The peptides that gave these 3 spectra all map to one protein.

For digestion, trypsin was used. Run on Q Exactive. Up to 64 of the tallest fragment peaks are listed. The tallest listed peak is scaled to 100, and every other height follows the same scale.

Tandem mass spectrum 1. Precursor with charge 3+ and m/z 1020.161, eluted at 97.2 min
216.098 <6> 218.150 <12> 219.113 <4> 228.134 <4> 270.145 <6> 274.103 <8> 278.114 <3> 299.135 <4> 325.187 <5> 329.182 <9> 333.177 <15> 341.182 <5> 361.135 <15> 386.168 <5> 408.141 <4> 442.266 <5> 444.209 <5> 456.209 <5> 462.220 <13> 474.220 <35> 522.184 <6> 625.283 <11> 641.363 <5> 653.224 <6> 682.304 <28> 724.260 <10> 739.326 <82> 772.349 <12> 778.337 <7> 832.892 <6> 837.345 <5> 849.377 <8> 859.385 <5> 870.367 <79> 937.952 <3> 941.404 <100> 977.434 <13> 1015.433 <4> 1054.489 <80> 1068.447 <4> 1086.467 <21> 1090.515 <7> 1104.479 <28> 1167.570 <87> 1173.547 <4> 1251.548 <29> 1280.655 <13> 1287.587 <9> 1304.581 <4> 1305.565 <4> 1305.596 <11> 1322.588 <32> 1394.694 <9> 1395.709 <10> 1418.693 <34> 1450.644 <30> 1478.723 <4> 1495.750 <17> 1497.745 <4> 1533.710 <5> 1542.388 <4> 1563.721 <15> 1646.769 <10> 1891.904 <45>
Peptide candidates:
#1 ISSADPSNSSSAFAQLTNILLAMGGYEDAK 99%
Assignments:
- y2, 218.150
- y3, 333.177
- y4, 462.220
- y5, 625.283
- y6, 682.304
- y7, 739.326
- y8, 870.367
- y9, 941.404
- y10, 1054.489
- y11, 1167.570
- y12, 1280.655
- y13, 1394.694
- y14, 1495.750
- b5, 474.220
- b8, 772.349
- b9, 859.385
- b12, 1104.479
- b13, 1251.548
- b14, 1322.588
- b15, 1450.644
- b16, 1563.721
- b19, 1891.904
- y4-H2O, 444.209
- y14-NH3, 1478.723
- b3-H2O, 270.145
- b4-H2O, 341.182
- b5-H2O, 456.209
- b11-H2O, 1015.433
- b12-H2O, 1086.467
- b14-H2O, 1304.581
- b14-NH3, 1305.565
- b17-H2O, 1646.769
- internal TN, 216.098
- internal AF, 219.113
- internal NI, 228.134
- internal SAD, 274.103
- internal GGY, 278.114
- internal PSN, 299.135
- internal LTN, 329.182
- internal SSAD, 361.135
- internal PSNS, 386.168
- internal YED, 408.141
- internal LTNI, 442.266
- y13 isotope, 1395.709

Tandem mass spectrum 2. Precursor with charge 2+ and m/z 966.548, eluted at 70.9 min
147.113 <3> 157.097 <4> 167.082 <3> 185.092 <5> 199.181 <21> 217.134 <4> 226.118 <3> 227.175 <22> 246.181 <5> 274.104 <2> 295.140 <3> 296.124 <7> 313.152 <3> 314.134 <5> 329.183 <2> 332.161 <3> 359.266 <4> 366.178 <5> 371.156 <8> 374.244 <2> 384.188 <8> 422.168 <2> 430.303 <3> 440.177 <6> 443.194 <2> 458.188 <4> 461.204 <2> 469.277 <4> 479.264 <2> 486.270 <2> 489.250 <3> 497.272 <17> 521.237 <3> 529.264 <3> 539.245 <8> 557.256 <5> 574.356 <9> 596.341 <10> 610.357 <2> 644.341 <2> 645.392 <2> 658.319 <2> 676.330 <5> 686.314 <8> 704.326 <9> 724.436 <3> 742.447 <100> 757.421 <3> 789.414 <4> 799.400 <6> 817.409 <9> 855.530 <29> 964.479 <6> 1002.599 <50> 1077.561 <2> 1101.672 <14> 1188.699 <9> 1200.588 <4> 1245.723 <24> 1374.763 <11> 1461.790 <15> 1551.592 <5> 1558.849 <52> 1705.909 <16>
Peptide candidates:
#1 IIFPSEGSVFLPAGSAIVK 99%
Assignments:
- y1, 147.113
- y2, 246.181
- y3, 359.266
- y4, 430.303
- y6, 574.356
- y7, 645.392
- y8, 742.447
- y9, 855.530
- y10, 1002.599
- y11, 1101.672
- y12, 1188.699
- y13, 1245.723
- y14, 1374.763
- y15, 1461.790
- y16, 1558.849
- y17, 1705.909
- b2, 227.175
- b3, 374.244
- b10, 1077.561
- y8-H2O, 724.436
- a2, 199.181
- internal PS-CO, 157.097
- internal PS-H2O, 167.082
- internal PS, 185.092
- internal PAG, 226.118
- internal SEG, 274.104
- internal PSE-H2O, 296.124
- internal PAGS, 313.152
- internal PSE, 314.134
- internal GSAI, 329.183
- internal FPS, 332.161
- internal PSEG, 371.156
- internal PAGSA, 384.188
- internal PSEGS, 458.188
- internal FPSE, 461.204
- internal PAGSAI, 497.272
- internal PSEGSV, 557.256

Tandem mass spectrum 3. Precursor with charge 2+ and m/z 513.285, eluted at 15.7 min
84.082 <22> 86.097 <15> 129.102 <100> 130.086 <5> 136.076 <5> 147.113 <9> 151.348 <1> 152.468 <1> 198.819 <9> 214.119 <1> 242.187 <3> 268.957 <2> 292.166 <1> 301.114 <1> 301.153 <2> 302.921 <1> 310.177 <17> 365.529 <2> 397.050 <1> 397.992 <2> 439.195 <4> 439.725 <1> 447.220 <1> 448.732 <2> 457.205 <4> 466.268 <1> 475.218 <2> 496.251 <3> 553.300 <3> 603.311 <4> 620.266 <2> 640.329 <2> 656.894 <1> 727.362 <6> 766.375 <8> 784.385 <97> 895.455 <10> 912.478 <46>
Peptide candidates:
#1 IKGSSSGVYK 99%
Assignments:
- y1, 147.113
- y2, 310.177
- y4, 466.268
- y5, 553.300
- y6, 640.329
- y7, 727.362
- y8, 784.385
- y9, 912.478
- b2, 242.187
- y1-H2O, 129.102
- y1-NH3, 130.086
- y2-H2O, 292.166
- y8-H2O, 766.375
- y9-NH3, 895.455
- imm(K-NH3), 84.082
- imm(L/I), 86.097
- imm(Y), 136.076

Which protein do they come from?
ABC transporter, solute-binding protein (FUT82_08720, A0A0B7GSH4, Treponema phagedenis).

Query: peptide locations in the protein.
ISSADPSNSSSAFAQLTNILLAMGGYEDAK (156-185), IKGSSSGVYK (201-210), IIFPSEGSVFLPAGSAIVK (239-257).

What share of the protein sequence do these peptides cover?
Residue count: 59 covered of 336 total (18%).